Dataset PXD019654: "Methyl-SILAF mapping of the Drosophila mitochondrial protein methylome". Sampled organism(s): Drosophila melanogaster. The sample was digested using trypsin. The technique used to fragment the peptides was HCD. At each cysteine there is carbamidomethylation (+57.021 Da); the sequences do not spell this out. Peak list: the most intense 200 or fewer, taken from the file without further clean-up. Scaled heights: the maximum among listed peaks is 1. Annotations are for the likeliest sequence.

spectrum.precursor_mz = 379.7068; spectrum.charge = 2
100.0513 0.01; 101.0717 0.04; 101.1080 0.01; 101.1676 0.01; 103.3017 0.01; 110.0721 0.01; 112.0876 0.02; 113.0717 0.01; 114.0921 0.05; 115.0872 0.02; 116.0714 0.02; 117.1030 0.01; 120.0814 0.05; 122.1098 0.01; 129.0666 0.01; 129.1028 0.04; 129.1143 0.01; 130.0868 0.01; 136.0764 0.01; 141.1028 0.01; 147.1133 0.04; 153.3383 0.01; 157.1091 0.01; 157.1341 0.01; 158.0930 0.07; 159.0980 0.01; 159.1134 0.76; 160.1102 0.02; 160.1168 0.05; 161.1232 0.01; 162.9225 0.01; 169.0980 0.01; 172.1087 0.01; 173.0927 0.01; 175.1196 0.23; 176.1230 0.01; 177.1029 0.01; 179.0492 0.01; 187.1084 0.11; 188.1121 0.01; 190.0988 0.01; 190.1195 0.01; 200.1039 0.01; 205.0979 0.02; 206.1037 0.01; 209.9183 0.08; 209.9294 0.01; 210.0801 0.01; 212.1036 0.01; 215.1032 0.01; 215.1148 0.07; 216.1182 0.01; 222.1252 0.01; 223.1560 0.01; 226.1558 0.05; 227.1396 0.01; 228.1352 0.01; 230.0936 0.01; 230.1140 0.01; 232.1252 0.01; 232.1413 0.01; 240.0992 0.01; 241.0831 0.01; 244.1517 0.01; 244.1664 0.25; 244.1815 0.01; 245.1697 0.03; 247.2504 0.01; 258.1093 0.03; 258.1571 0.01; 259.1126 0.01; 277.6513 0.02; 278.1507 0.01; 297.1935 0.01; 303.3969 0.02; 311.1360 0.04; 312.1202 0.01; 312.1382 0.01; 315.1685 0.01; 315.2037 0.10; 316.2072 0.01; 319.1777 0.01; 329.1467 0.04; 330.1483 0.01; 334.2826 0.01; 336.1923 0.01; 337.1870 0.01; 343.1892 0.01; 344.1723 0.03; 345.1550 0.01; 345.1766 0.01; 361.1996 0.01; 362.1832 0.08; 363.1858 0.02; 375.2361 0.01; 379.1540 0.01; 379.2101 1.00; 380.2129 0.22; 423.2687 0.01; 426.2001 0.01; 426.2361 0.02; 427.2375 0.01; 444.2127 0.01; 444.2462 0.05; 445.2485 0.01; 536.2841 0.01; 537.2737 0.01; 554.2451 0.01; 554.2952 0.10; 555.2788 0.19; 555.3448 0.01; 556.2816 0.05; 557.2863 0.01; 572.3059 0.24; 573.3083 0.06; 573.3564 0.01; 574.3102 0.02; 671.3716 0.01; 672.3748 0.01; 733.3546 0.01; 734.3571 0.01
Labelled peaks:
  159.1134 a2
  244.1664 y2
  572.3059 y5
  555.2788 y5-NH3
  187.1084 b2
  315.2037 y3
  554.2952 y5-H2O
  573.3083 y5 13C
  444.2462 y4
  226.1558 y2-H2O
  556.2816 y5-NH3 13C
  160.1168 a2 13C
  147.1133 y1
  129.1028 y1-H2O
  329.1467 int QEA
  311.1360 int QEA-H2O
  101.0717 imm(Q)
  258.1093 int QE
  245.1697 y2 13C
  426.2361 y4-H2O
  277.6513 y5-H2O++
  574.3102 y5 13C2
  130.0868 y1-NH3
  671.3716 y6
  445.2485 y4 13C
  316.2072 y3 13C
  240.0992 int QE-H2O
  426.2001 b4-H2O
  228.1352 int VQ
  188.1121 b2 13C
  169.0980 b2-H2O
  315.1685 b3
  330.1483 int QEA 13C
  230.1140 int QE-CO
  297.1935 y3-H2O
  557.2863 y5-NH3 13C2
  227.1396 y2-NH3
  672.3748 y6 13C
  336.1923 y6++
  427.2375 y4-H2O 13C
  101.1080 imm(K)
  278.1507 y5-H2O++ 13C
  444.2127 b4
  312.1382 int QEA-H2O 13C
  259.1126 int QE 13C
Putative peptide: SVQEAPK 0.99
Calculated mass: 757.3970 Da
Bond coverage: 6 of 6
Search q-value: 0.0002
Termini: one end was not made by the enzyme
Stretches of unproven order: none